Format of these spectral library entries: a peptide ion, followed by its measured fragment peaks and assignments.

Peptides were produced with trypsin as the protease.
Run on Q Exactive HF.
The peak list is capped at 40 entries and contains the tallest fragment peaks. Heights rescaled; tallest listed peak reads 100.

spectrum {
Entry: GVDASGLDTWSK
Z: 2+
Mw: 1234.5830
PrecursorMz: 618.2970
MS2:
- 110.07 -> I=14.6
- 112.09 -> I=5.1
- 115.09 -> I=10.1
- 120.08 -> I=15.0
- 129.10 -> I=100.0 a2
- 130.09 -> I=6.6 y1-17
- 136.07 -> I=17.7
- 147.11 -> I=8.3 y1
- 157.10 -> I=34.7 b2
- 159.08 -> I=10.0 internal AS
- 159.09 -> I=5.2 imm. W
- 175.12 -> I=19.8
- 187.07 -> I=6.3 internal DA
- 193.10 -> I=17.1
- 220.07 -> I=4.2
- 221.09 -> I=4.3
- 224.04 -> I=4.9
- 234.14 -> I=11.5 y2
- 248.07 -> I=4.2
- 272.12 -> I=35.7 b3
- 300.82 -> I=4.9
- 315.17 -> I=5.0
- 324.55 -> I=5.9
- 329.13 -> I=4.2
- 377.19 -> I=10.2
- 420.22 -> I=13.5 y3
- 429.72 -> I=4.1
- 521.27 -> I=17.7 y4
- 632.31 -> I=4.0
- 636.30 -> I=13.9 y5
- 642.28 -> I=5.2
- 749.38 -> I=11.5 y6
- 806.40 -> I=22.3 y7
- 857.43 -> I=22.4
- 893.43 -> I=28.9 y8
- 913.44 -> I=5.3
- 964.47 -> I=10.7 y9
- 1031.51 -> I=4.2
- 1032.51 -> I=5.3
- 1079.50 -> I=21.1 y10
}
Est. probability: 0.99

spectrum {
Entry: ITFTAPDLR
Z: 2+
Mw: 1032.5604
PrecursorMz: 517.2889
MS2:
- 110.07 -> I=13.9
- 120.08 -> I=49.6 imm. F
- 127.09 -> I=21.5
- 129.10 -> I=30.2
- 142.12 -> I=14.3
- 147.11 -> I=28.2
- 155.08 -> I=40.8
- 167.08 -> I=14.9
- 169.13 -> I=51.5
- 175.12 -> I=23.6 y1
- 187.14 -> I=27.8 a2
- 192.07 -> I=15.1
- 197.13 -> I=38.2 b2-18
- 209.59 -> I=19.3
- 215.14 -> I=14.1 b2
- 221.13 -> I=18.1
- 224.04 -> I=16.4
- 226.15 -> I=26.3
- 244.16 -> I=100.0
- 288.20 -> I=68.2 y2
- 296.19 -> I=11.8
- 323.21 -> I=14.8
- 328.19 -> I=13.8
- 351.20 -> I=16.5
- 357.25 -> I=19.4
- 440.78 -> I=31.7
- 450.27 -> I=14.5
- 472.28 -> I=15.2
- 500.28 -> I=17.4 y4
- 524.30 -> I=13.8
- 571.32 -> I=20.8 y5
- 581.33 -> I=11.5
- 585.36 -> I=22.4
- 672.37 -> I=34.3 y6
- 684.43 -> I=62.9
- 783.50 -> I=21.8
- 819.43 -> I=48.7 y7
- 880.55 -> I=14.3
- 920.48 -> I=20.0 y8
- 937.57 -> I=39.7
}
Est. probability: 0.99